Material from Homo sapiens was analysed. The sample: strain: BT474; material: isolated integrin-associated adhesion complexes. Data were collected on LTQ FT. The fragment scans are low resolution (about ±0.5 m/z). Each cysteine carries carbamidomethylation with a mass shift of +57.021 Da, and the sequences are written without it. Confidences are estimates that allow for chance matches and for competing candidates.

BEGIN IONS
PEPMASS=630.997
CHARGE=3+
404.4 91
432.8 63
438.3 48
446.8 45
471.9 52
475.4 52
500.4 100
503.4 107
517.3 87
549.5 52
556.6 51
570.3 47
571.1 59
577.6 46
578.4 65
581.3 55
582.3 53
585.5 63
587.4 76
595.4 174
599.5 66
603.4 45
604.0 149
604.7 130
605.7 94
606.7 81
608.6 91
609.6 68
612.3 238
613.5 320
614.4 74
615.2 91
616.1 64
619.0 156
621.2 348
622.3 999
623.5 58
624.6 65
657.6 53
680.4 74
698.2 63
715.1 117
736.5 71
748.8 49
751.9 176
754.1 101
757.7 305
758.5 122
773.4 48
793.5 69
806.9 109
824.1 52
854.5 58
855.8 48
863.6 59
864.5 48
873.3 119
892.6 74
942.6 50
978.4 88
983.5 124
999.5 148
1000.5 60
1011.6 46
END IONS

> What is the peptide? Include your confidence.
1. LNRLPAAGVGDM[Oxidation]VM[Oxidation]ATVK[Oxidation] | confident, 98%

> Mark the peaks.
- 475.4: b10++
- 500.4: y9++
- 578.4: y11++
- 581.3: y5
- 613.5: y12++
- 680.4: y6
- 736.5: b7
- 793.5: b8
- 892.6: b9
- 999.5: y9
- 1000.5: y9 isotope

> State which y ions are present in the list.
y5, y6, y9, y11 and y12.